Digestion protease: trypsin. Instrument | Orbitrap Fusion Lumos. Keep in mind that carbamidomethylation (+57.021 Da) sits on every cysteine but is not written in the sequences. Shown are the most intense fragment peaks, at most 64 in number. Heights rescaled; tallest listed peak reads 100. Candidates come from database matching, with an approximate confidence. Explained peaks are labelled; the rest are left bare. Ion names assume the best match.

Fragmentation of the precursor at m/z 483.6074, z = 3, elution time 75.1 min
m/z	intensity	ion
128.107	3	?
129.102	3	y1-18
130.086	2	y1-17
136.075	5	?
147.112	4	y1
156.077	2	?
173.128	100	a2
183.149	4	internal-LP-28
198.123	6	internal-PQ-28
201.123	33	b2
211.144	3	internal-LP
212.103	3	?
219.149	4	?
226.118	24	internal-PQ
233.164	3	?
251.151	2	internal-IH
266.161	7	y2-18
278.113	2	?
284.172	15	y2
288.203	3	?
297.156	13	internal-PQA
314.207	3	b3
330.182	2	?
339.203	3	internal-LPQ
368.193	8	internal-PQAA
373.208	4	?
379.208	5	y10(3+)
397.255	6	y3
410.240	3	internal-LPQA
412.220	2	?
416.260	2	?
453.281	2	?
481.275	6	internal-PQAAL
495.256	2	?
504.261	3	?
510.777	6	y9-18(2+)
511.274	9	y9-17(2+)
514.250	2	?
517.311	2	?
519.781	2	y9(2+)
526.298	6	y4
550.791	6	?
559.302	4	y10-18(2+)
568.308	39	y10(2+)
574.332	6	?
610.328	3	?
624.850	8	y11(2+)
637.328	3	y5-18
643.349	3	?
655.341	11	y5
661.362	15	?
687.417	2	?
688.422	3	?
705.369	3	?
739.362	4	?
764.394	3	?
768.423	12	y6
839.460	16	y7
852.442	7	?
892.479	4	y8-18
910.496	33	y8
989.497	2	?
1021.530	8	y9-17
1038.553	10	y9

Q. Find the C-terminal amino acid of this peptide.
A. That is lysine (K).

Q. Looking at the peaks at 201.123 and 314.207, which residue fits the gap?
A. With a residue mass of 113.084, leucine or isoleucine (L/I) matches the gap of 113.084.

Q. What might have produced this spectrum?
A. SILPQAALEEIHK
Reliability: 99%
Probably mixed in: FVTVQTISGTGALR, charge 3, m/z 483.94; its peaks: 288.203 y2, 416.260 y4, 517.311 y5, 574.332 y6, 661.362 y7